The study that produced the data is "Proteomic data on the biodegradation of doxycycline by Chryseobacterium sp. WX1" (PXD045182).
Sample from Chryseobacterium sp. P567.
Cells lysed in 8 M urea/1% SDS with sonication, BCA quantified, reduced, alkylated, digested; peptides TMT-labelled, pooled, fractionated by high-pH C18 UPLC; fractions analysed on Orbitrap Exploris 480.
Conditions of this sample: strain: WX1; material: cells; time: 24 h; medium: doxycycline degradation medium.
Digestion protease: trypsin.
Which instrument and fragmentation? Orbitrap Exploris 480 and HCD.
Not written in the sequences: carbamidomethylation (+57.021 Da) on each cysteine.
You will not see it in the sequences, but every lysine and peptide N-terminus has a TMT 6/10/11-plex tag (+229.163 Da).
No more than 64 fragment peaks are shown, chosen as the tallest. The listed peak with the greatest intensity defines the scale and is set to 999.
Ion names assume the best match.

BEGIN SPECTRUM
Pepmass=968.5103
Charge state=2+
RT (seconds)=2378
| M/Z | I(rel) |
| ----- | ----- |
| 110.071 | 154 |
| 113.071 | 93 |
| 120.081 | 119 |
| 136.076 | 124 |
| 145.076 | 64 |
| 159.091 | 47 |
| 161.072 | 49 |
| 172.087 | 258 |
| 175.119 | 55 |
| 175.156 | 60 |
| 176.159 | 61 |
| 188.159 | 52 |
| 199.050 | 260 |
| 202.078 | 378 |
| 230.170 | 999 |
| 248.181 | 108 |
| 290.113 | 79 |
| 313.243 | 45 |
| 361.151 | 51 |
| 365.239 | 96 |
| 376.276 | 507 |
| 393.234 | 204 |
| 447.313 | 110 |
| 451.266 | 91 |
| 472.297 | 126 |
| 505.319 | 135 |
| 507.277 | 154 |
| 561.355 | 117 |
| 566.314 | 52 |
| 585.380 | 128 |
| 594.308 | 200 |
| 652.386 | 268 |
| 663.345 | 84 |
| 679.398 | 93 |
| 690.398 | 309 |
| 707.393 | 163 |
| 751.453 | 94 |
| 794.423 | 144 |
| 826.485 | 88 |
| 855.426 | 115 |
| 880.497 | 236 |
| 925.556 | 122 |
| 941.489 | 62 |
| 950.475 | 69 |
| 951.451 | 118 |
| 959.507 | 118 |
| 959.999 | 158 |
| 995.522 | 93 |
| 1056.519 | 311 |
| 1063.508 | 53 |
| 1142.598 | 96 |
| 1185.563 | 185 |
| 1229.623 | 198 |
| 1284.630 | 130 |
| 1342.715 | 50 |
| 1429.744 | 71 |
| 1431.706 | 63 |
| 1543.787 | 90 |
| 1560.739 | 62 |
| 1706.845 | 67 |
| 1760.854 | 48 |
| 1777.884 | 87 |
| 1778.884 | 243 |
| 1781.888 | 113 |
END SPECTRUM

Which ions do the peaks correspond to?
y1 at 376.276; y2 at 505.319; y3 at 652.386; y4 at 751.453; y5 at 880.497; y6 at 995.522; y7 at 1142.598; y8 at 1229.623; y9 at 1342.715; y10 at 1429.744; y11 at 1543.787; b1 at 393.234; b2 at 507.277; b3 at 594.308; b4 at 707.393; b5 at 794.423; b6 at 941.489; b7 at 1056.519; b8 at 1185.563; b9 at 1284.630; b10 at 1431.706; b11 at 1560.739; y9-NH3++ at 663.345; a1 at 365.239; a3 at 566.314; a4 at 679.398; parent-H2O++ at 959.507; parent-NH3++ at 959.999; imm. F at 120.081; imm. Y at 136.076; tag ion at 230.170

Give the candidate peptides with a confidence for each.
YNSLSFDEVFEK
P(correct): 0.99

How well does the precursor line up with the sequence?
The m/z calculates to 968.5088, so the error is +1.5 ppm.

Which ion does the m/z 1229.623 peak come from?
Ion: y8. m/z: 1229.623. Corresponds to the last 8 residues (SFDEVFEK), charge 1+.

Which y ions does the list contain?
y1, y2, y3, y4, y5, y6, y7, y8, y9, y10 and y11.